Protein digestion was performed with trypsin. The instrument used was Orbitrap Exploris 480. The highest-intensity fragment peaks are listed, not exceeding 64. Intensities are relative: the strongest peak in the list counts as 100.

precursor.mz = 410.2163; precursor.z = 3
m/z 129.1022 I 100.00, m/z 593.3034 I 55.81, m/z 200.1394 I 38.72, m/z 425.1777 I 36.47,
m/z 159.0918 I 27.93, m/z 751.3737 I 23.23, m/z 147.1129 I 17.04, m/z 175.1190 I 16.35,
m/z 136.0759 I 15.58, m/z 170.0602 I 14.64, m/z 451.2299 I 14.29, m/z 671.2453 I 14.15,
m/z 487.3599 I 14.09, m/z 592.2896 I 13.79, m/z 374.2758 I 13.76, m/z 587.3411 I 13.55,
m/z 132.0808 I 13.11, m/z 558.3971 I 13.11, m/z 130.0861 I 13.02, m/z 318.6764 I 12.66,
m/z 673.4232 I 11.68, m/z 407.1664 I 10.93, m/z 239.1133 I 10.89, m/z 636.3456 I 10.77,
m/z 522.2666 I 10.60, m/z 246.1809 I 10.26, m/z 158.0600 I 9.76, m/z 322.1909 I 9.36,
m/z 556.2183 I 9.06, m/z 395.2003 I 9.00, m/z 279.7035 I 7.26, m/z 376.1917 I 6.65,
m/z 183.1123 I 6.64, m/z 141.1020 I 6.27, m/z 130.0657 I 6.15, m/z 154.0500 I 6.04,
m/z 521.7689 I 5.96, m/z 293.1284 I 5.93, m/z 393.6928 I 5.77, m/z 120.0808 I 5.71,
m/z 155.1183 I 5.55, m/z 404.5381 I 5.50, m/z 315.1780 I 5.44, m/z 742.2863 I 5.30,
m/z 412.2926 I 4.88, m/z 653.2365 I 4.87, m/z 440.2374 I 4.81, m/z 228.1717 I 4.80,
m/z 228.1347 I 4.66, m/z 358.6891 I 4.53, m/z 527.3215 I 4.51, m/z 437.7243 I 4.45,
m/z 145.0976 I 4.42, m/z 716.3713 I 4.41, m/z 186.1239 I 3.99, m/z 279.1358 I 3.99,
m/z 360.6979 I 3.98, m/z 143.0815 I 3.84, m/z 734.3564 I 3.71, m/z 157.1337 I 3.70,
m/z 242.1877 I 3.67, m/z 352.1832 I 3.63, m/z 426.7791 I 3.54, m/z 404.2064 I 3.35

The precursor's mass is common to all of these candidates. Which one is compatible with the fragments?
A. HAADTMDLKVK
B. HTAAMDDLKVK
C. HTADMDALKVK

Best fit: C
Matches among the b and y ions: 5 for A, 6 for B and 12 for C.

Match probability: 99%
Fragment assignments: 147.1129 (y1); 246.1809 (y2); 374.2758 (y3); 487.3599 (y4); 558.3971 (y5); 279.7035 (y5^2); 673.4232 (y6); 239.1133 (b2); 425.1777 (b4); 556.2183 (b5); 671.2453 (b6); 742.2863 (b7); 129.1022 (y1-H2O); 130.0861 (y1-NH3); 228.1717 (y2-H2O); 407.1664 (b4-H2O); 653.2365 (b6-H2O); 404.5381 (precursor-NH3^3); 412.2926 (internal-ALKV)